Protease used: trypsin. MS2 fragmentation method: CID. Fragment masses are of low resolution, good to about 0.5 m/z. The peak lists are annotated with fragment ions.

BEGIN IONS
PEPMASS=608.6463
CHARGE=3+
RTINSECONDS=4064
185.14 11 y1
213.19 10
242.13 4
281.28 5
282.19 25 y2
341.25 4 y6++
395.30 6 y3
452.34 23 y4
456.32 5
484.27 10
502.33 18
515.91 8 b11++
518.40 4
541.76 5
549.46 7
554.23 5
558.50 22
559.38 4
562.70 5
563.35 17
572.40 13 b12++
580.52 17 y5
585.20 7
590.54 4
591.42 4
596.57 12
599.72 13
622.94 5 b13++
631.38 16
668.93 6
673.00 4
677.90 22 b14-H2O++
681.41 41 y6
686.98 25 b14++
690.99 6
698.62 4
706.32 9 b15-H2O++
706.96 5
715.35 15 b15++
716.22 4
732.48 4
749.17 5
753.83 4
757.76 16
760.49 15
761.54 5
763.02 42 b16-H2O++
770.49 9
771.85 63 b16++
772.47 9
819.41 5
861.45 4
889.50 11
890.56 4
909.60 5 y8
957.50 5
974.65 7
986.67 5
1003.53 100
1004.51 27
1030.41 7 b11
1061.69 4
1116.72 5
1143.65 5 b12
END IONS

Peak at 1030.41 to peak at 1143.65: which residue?
It works out to 113.24, which fits leucine or isoleucine (L/I) (residue mass 113.08).

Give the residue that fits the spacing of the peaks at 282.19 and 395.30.
Between the peaks lies a gap of 113.11, matching leucine or isoleucine (L/I), for which the residue mass is 113.08.

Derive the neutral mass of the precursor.
The neutral mass is 1822.917 Da, from (m/z − 1.00728) × 3.

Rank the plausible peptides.
TFHTGGVAGSDITQGLPR(+10)
Posterior probability: 99%
Other contenders: none found

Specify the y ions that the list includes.
y1, y2, y3, y4, y5, y6 and y8.

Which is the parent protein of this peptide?
DNA-directed RNA polymerase subunit beta' (rpoC, P0C1T4), residues 942 to 959 (other genes whose proteins hold it: 2).